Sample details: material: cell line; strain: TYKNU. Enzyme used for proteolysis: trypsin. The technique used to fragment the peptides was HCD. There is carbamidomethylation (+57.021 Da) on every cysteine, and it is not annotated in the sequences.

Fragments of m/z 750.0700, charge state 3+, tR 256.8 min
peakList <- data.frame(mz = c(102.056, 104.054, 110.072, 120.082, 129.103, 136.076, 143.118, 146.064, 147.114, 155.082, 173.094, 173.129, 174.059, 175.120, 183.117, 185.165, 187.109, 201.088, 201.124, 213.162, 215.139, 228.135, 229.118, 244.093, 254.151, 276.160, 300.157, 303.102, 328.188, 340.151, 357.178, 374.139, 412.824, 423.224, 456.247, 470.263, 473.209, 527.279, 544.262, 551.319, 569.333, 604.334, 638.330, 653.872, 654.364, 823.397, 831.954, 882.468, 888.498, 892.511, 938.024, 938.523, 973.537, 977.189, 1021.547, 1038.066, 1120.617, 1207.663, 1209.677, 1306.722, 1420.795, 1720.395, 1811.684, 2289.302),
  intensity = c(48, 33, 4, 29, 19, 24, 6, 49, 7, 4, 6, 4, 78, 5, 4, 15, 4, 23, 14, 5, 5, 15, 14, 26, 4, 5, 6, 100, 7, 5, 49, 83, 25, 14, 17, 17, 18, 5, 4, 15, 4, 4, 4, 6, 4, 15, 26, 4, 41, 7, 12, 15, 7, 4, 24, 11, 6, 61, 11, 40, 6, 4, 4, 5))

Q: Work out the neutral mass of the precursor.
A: 2247.188 Da, found by subtracting 1.00728 from the m/z and multiplying the difference by 3.

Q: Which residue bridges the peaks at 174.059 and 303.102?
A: The peaks are 129.043 apart, matching glutamate (E) with residue mass 129.043.

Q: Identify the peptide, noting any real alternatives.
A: (ac)-MEAVLNELVSVEDLLKFEK [0.99]

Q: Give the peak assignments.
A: Imm-E = 102.056, Imm-M = 104.054, Imm-F = 120.082, y1-H2O = 129.103, a1 = 146.064, y1 = 147.114, internal-EA-CO = 173.094, b1 = 174.059, internal-VL-CO = 185.165, internal-VS = 187.109, internal-EA = 201.088, internal-VE-CO = 201.124, internal-VL = 213.162, internal-LN = 228.135, internal-VE = 229.118, internal-NE = 244.093, y2 = 276.160, internal-EAV = 300.157, b2 = 303.102, internal-LNE = 357.178, b3 = 374.139, y3 = 423.224, internal-VLNE = 456.247, internal-LNEL = 470.263, b4 = 473.209, y4 = 551.319, y10 2+ = 604.334, y11 2+ = 653.872, y14 2+ = 831.954, y15 2+ = 888.498, y7 = 892.511, y16 2+ = 938.024, y16 2+ isotope = 938.523, y17 2+ = 973.537, y8 = 1021.547, y18 2+ = 1038.066, y9 = 1120.617, y10 = 1207.663, y11 = 1306.722